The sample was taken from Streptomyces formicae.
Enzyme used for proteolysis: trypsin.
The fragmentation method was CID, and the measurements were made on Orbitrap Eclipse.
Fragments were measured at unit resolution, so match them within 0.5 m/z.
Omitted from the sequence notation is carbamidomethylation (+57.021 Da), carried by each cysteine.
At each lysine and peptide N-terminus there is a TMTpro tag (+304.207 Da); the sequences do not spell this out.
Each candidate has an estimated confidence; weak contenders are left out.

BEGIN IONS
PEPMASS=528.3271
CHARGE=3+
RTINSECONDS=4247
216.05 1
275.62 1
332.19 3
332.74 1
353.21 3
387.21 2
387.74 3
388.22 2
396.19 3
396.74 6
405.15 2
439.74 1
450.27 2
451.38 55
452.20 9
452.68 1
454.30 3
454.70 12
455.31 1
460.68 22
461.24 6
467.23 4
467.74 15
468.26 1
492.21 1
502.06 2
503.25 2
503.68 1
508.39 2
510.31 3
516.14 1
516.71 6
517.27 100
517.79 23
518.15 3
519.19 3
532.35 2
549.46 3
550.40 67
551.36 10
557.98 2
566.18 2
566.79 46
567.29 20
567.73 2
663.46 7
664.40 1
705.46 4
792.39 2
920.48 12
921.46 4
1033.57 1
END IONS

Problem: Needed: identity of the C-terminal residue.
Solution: K, that is, lysine.

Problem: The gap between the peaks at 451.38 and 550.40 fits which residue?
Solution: A residue mass of 99.07, that of valine (V), matches the observed gap of 99.02.

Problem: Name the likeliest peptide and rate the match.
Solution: TADLSQIVK
How sure: secure

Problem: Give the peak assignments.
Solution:
mz,ion
332.19,y(3)++
353.21,b(4)++
396.19,y(4)++
451.38,y(1)
452.20,y(1) iso1
460.68,b(6)++
517.27,b(7)++
550.40,y(2)
551.36,y(2) iso1
566.79,b(8)++
663.46,y(3)
664.40,y(3) iso1
705.46,b(4)
920.48,b(6)
921.46,b(6) iso1
1033.57,b(7)